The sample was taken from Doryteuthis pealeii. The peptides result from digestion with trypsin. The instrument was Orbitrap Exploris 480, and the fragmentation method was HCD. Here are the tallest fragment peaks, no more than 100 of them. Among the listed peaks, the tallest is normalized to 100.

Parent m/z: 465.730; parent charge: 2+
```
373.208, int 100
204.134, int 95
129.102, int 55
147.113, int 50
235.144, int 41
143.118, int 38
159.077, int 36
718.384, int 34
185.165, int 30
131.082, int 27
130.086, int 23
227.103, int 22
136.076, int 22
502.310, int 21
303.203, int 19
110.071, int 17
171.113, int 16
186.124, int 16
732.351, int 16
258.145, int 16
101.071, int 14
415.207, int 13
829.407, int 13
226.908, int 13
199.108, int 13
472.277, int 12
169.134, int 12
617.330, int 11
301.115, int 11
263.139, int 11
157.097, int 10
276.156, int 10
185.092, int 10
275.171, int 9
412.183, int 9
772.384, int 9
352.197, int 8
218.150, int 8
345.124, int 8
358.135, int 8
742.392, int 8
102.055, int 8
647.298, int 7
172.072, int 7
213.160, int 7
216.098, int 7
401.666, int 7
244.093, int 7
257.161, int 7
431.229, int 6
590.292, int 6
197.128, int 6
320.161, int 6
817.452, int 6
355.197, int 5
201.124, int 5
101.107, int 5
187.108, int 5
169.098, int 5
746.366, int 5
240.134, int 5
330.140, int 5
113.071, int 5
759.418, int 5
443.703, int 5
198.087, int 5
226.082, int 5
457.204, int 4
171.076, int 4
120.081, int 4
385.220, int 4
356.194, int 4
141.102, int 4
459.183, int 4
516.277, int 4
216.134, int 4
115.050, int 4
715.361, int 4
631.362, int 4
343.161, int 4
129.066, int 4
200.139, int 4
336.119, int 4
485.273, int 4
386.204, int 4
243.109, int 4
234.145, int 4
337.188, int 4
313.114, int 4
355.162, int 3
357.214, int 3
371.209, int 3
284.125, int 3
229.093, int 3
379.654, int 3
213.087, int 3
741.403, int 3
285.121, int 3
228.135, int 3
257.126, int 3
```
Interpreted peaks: {"y1": 147.113, "y2": 276.156, "y3": 373.208, "y4": 472.277, "y6": 715.361, "y7": 772.384, "y8": 829.407, "y8++": 415.207, "b2": 159.077, "b3": 216.098, "b4": 330.140, "b5": 459.183, "y1-H2O": 129.102, "y1-NH3": 130.086, "y2-H2O": 258.145, "y3-H2O": 355.197, "b3-H2O": 198.087, "b4-NH3": 313.114, "a2": 131.082, "GGN internal": 229.093, "GNE internal": 301.115, "NEV internal": 343.161, "GGNE internal": 358.135, "immonium K": 101.107, "immonium E": 102.055}
Possible identities:
- TGGNEVPEK - 0.99
Modifications: none
Share of listed intensity explained: 37%
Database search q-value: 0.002
From protein: Sec1-like protein (O62547)
Location: 266-274
Stretches of unproven order: none